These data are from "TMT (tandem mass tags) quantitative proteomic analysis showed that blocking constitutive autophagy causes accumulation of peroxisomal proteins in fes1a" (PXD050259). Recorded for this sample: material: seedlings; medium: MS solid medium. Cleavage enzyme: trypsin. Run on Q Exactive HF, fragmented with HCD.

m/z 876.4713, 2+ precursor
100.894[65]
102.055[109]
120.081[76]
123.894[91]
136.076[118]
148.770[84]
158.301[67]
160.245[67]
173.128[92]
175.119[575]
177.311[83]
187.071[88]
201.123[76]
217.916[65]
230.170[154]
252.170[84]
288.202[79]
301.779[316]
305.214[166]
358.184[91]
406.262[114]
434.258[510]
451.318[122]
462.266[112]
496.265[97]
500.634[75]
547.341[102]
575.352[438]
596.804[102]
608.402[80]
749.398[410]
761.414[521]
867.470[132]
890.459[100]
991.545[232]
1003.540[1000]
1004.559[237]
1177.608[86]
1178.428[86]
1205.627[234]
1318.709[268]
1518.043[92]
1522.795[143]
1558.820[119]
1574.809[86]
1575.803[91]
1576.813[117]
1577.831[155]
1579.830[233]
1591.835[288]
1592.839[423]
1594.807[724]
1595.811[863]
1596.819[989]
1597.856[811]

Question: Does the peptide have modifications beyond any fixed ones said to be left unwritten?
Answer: Yes, it bears a TMTpro tag on the N-terminus.

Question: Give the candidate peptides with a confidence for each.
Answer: (tmtpro)-EISDLEGELSSIR
Est. probability: 0.99
Runners-up: none in contention

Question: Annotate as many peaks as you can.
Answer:
* 1003.540 = y9
* 175.119 = y1
* 761.414 = y7
* 434.258 = b1
* 575.352 = y5
* 749.398 = b4
* 1318.709 = y12
* 991.545 = b6
* 305.214 = whole tag
* 1577.831 = b12
* 867.470 = precursor-H2O²⁺
* 406.262 = a1
* 462.266 = y4
* 102.055 = Imm-E
* 547.341 = b2
* 890.459 = y8
* 1177.608 = b8
* 288.202 = y2